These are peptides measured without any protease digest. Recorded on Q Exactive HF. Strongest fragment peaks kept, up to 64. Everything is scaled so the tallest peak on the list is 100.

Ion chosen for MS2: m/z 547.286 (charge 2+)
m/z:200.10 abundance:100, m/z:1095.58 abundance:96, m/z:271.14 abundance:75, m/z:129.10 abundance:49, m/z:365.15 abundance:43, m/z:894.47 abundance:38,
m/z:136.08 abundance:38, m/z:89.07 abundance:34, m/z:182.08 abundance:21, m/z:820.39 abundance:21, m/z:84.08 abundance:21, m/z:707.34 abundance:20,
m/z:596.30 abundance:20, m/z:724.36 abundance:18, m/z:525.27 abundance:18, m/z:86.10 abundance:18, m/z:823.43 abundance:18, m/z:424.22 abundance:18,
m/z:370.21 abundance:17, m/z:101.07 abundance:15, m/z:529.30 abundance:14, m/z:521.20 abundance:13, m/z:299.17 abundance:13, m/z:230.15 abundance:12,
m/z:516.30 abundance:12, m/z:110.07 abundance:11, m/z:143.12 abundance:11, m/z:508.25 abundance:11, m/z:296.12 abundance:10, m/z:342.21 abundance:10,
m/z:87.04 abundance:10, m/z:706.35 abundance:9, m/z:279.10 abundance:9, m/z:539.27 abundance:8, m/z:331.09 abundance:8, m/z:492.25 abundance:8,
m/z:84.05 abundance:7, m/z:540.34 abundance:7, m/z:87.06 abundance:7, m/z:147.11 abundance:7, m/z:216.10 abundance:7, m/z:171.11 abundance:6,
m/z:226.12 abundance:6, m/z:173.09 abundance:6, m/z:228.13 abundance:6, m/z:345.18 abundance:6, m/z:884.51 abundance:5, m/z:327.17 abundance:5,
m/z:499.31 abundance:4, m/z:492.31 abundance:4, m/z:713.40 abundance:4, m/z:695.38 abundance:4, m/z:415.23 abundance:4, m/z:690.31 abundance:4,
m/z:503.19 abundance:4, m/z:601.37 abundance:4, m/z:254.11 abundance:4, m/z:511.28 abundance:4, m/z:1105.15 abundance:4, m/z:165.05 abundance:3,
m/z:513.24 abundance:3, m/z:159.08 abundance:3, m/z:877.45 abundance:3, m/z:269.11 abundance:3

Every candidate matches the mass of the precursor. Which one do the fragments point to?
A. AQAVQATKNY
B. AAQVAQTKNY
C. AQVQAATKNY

It is A, AQAVQATKNY.

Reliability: 99%
Explained peaks: 84.05 (imm Q-NH3), 84.08 (imm K-NH3), 87.06 (imm N), 101.07 (imm Q), 136.08 (imm Y), 143.12 (int. AV-CO), 171.11 (int. AV), 173.09 (int. AT), 182.08 (y1), 200.10 (b2), 228.13 (int. VQ), 230.15 (int. TK), 254.11 (b3-NH3), 271.14 (b3), 279.10 (y2-NH3), 296.12 (y2), 299.17 (int. QAV), 342.21 (a4), 370.21 (b4), 415.23 (int. ATKN), 424.22 (y3), 508.25 (y4-NH3), 525.27 (y4), 596.30 (y5), 706.35 (y6-H2O), 707.34 (y6-NH3), 724.36 (y6), 823.43 (y7), 894.47 (y8)